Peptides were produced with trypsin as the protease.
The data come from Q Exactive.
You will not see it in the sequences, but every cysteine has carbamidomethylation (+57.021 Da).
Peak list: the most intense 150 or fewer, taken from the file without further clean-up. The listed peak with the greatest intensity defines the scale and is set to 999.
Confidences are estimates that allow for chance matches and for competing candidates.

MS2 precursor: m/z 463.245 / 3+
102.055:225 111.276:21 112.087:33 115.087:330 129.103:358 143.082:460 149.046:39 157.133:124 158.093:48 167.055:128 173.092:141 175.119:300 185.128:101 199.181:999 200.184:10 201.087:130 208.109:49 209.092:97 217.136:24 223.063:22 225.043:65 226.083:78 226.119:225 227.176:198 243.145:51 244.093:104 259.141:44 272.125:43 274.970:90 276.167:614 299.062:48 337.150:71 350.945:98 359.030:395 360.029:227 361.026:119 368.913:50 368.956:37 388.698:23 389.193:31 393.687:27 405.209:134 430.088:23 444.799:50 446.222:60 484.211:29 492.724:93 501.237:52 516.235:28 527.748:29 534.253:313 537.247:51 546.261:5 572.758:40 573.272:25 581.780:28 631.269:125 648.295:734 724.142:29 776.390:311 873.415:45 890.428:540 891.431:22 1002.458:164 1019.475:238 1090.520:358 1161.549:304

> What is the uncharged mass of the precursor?
Computed: 1386.713 Da. Method: (m/z − 1.00728) × 3.

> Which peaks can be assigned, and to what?
- 175.119: y1
- 276.167: y2
- 405.209: y3
- 534.253: y4
- 648.295: y5
- 776.390: y6
- 388.698: y6++
- 890.428: y7
- 1019.475: y8
- 1090.520: y9
- 1161.549: y10
- 227.176: b2
- 158.093: y1-NH3
- 259.141: y2-NH3
- 516.235: y4-H2O
- 631.269: y5-NH3
- 873.415: y7-NH3
- 1002.458: y8-NH3
- 501.237: y8-H2O++
- 537.247: y9-NH3++
- 572.758: y10-NH3++
- 199.181: a2
- 115.087: internal-AA-CO
- 143.082: internal-AA
- 157.133: internal-IA-CO
- 173.092: internal-AE-CO
- 185.128: internal-IA
- 201.087: internal-AE
- 226.083: internal-EN-H2O
- 243.145: internal-NK
- 244.093: internal-EN
- 272.125: internal-AAE
- 102.055: imm(E)
- 112.087: imm(R-NH3)
- 200.184: a2 isotope
- 891.431: y7 isotope

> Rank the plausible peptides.
IIAAENKNEETR
How sure: 99%
Runners-up: -

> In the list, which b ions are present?
b2.